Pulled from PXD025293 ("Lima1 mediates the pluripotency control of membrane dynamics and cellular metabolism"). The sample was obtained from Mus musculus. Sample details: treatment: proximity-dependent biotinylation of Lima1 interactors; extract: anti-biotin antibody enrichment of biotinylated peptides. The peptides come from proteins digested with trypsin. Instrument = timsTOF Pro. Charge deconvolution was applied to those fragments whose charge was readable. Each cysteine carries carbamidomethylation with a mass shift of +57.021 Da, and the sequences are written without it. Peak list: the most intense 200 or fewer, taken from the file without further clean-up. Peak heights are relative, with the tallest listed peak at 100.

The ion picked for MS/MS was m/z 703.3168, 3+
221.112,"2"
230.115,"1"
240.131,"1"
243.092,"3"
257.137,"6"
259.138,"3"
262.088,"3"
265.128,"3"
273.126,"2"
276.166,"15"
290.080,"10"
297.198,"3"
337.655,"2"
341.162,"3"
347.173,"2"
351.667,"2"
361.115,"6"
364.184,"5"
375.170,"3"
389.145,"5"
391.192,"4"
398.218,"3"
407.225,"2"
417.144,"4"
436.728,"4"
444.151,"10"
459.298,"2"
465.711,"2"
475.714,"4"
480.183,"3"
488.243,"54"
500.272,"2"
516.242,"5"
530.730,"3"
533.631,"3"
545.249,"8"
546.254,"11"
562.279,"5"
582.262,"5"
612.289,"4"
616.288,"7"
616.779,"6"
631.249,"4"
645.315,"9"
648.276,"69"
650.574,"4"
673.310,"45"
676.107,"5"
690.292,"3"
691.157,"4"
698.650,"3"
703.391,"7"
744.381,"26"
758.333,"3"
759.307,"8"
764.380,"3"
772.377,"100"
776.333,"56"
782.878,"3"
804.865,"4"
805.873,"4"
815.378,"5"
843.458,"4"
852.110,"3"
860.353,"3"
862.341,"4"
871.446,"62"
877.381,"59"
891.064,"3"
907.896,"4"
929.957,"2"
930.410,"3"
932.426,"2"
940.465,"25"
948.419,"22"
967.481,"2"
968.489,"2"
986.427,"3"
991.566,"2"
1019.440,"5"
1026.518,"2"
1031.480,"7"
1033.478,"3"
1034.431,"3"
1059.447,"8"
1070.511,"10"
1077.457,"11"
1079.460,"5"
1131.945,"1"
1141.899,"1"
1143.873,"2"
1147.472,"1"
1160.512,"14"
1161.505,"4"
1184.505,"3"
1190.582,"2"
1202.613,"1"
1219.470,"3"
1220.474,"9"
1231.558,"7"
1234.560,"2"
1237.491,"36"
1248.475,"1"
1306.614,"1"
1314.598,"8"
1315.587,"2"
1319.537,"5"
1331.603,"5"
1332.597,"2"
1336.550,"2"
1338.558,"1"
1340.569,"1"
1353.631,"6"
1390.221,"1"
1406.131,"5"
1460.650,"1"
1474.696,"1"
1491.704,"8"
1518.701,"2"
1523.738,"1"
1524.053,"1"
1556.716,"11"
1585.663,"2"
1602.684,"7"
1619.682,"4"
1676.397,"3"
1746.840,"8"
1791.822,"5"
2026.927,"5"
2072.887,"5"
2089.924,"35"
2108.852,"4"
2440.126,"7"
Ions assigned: 230.115 -> internal TQ, 257.137 -> a2, 259.138 -> y2-NH3, 273.126 -> b4^2, 276.166 -> y2, 290.080 -> internal CE, 361.115 -> internal CEA, 375.170 -> internal M(+15.99)QV, 389.145 -> internal VCE, 391.192 -> y3, 398.218 -> b3, 465.711 -> y8-H2O^2, 488.243 -> y4, 516.242 -> b8^2, 545.249 -> b4, 616.288 -> b10^2, 631.249 -> y5-NH3, 645.315 -> a5, 648.276 -> y5, 673.310 -> b5, 744.381 -> a6, 759.307 -> y6-NH3, 772.377 -> b6, 776.333 -> y6, 860.353 -> y7-NH3, 871.446 -> b7, 877.381 -> y7, 930.410 -> y8-H2O, 948.419 -> y8, 967.481 -> b8-CH4SO, 1031.480 -> b8, 1059.447 -> y9-H2O, 1077.457 -> y9, 1160.512 -> b9, 1219.470 -> y10-H2O, 1220.474 -> y10-NH3, 1231.558 -> b10, 1237.491 -> y10, 1314.598 -> b11-H2O, 1319.537 -> y11-NH3, 1336.550 -> y11, 1460.650 -> b12, 1602.684 -> b13-H2O
Matches: {"HFIM(+15.99)QVVCEATQCPDTR": "99%"}
Chemical formula: C87H138N26O29S3; Explained intensity: 66%; Cleavages seen: 13 of 16; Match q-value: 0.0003; From protein: Importin subunit beta-1 (Kpnb1, P70168); Organism: Mus musculus; Observed mass: 2106.929 Da